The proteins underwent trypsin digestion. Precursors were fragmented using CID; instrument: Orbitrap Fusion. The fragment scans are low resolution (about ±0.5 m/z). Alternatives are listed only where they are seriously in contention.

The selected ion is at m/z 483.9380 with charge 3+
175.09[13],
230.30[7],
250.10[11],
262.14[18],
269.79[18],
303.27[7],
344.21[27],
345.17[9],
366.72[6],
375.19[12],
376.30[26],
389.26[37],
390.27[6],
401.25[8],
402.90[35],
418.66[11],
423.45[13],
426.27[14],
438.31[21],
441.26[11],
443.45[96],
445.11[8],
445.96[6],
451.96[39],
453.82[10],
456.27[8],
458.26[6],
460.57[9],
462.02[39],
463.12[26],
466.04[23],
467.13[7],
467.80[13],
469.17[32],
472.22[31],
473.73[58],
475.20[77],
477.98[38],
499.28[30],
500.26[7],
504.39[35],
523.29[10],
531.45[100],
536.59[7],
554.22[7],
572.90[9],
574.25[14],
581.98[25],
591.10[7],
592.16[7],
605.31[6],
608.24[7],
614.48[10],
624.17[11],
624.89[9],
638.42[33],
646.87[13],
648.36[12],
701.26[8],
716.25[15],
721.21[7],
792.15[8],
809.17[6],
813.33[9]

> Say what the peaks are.
b8++ at 531.45 | b2 at 443.45 | b7++ at 473.73 | parent-H2O+++ at 477.98 | y3 at 389.26 | y4 or y9++ at 504.39 | b10++ at 638.42 | b9++ at 581.98 | y6 at 716.25 | b2-NH3 at 426.27 | y1 at 175.09 | y7 at 813.33 | y3 13C at 390.27

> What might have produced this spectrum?
1) (tmt)-GRPPPPDDTLR | high, 99%

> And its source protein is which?
Pleckstrin homology domain-containing family H member 3 (PLEKHH3, Q7Z736), residues 526 to 536.

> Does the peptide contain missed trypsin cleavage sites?
Missed sites: 0.